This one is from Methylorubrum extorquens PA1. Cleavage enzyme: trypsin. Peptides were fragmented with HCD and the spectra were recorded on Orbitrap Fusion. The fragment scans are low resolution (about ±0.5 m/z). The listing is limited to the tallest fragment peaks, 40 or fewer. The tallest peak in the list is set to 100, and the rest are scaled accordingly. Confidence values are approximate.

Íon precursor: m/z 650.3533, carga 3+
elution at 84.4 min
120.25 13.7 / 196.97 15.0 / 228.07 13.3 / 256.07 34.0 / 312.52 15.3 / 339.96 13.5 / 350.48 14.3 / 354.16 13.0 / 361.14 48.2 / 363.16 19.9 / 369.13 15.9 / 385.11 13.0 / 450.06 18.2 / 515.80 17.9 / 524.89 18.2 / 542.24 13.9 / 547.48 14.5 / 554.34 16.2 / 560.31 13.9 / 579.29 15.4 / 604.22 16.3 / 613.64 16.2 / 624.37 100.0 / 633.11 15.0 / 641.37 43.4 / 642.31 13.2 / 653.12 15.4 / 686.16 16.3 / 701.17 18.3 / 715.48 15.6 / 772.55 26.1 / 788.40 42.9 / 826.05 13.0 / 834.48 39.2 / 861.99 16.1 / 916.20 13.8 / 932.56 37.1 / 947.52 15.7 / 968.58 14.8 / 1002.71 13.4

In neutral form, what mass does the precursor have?
1948.038 Da, the result of (m/z minus 1.00728) times 3.

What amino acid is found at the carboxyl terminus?
It is lysine (K).

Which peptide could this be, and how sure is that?
[Gln->pyro-Glu]-QQNRNPLLTLDIGADGLK
How sure: 99%

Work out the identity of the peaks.
| m/z | ion |
|---|---|
| 560.31 | y6 |
| 788.40 | y8 |
| 1002.71 | y10 |
| 613.64 | y17+++ |
| 354.16 | b3 |
| 256.07 | b4++ |
| 624.37 | b5 |
| 361.14 | b6++ |
| 834.48 | b7 |
| 947.52 | b8 |
| 524.89 | b9++ |
| 542.24 | y6-H2O |
| 515.80 | b9-H2O++ |